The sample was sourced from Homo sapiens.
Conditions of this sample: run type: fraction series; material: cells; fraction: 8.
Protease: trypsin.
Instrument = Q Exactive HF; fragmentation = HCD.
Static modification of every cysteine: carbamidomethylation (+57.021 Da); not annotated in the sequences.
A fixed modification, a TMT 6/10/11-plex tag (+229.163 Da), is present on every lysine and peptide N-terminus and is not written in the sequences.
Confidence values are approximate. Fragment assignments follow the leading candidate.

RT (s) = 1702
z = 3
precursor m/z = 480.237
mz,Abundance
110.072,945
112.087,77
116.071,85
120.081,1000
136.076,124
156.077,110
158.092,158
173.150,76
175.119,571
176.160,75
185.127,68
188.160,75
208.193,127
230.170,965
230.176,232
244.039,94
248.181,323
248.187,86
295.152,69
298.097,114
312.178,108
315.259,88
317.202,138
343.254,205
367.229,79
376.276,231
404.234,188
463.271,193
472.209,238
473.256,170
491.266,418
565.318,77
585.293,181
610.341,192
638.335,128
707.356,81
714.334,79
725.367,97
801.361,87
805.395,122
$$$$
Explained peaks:
110.072: H immonium
112.087: R-NH3 immonium
120.081: F immonium
158.092: y1-NH3
175.119: y1
230.170: whole tag
295.152: y2-NH3
298.097: internal-CH
312.178: y2
317.202: b1
404.234: b2
463.271: a3
472.209: y3
473.256: b3-H2O
491.266: b3
585.293: y4
610.341: a4
638.335: b4
707.356: b5-H2O
714.334: y5
725.367: b5
801.361: y6
First choice: SSSFSELCHR
Confidence: 0.99
Mods: only the fixed ones; Elemental formula: C57[13C]4H96N17[15N]O20S; Calculated mass: 1437.6874 Da; Protein match: EEIG family member 2 (EEIG2, Q5T8I3); Species: Homo sapiens; Precursor neutral mass: 1437.689 Da; Residues whose order the peaks leave open: none